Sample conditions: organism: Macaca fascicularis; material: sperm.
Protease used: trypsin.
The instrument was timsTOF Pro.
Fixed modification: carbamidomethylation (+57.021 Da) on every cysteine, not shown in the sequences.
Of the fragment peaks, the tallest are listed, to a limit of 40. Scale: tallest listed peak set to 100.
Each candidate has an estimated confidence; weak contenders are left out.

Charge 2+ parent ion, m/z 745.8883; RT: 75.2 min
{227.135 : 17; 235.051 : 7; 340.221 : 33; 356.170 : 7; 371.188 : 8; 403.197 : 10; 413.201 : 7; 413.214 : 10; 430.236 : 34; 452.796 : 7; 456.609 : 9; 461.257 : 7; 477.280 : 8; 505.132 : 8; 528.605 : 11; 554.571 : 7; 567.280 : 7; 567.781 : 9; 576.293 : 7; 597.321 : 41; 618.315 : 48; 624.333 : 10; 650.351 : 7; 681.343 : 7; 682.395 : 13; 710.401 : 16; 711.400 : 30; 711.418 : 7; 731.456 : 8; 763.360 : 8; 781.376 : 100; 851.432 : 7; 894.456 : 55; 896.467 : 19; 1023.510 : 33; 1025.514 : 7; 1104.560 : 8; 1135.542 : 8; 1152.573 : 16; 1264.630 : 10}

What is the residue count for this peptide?
13 residues long.

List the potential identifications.
(ac)-ALLQELYSTPASR
Match confidence: near certain

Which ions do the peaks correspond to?
b2 = 227.135, b3 = 340.221, internal LQE = 371.188, y4-NH3 = 413.214, y4 = 430.236, y10-H2O++ = 567.280, y10-NH3++ = 567.781, y10++ = 576.293, b5 = 597.321, y6 = 618.315, b6 = 710.401, y7-H2O = 763.360, y7 = 781.376, y8 = 894.456, y9 = 1023.510, y11 = 1264.630

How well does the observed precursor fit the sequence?
theoretical_mz=745.8961; error=-10.5 ppm.

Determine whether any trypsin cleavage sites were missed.
Zero.

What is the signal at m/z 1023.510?
That peak, m/z 1023.510, is y9: the last 9 residues (ELYSTPASR), charge 1+.

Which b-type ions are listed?
b2, b3, b5 and b6.